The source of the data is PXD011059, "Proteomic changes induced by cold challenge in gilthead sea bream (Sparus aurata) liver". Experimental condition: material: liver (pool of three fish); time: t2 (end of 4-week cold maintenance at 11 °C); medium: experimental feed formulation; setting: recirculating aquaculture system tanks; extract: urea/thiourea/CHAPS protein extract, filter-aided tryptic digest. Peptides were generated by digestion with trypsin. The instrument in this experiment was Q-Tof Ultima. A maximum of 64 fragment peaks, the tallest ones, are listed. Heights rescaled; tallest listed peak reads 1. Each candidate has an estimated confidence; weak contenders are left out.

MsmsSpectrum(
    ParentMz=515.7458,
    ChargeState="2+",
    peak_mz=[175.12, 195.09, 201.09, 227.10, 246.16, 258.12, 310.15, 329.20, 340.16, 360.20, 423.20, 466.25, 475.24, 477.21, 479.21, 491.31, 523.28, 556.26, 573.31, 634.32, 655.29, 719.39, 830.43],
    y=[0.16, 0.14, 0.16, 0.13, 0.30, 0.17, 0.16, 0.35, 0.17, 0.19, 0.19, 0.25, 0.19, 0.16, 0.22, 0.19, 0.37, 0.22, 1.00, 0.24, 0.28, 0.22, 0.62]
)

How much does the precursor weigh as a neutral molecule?
Mass (neutral) 1029.477 Da, computed as (m/z − 1.00728) × 2.

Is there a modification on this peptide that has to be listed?
Modifications to report: none.

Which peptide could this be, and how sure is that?
AEGAEPTEAR - 0.99

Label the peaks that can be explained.
m/z 175.12: y_1
m/z 201.09: b_2
m/z 246.16: y_2
m/z 258.12: b_3
m/z 573.31: y_5
m/z 830.43: y_8

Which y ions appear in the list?
y1, y2, y5 and y8.

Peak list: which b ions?
b2 and b3.

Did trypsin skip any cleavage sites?
No missed cleavages.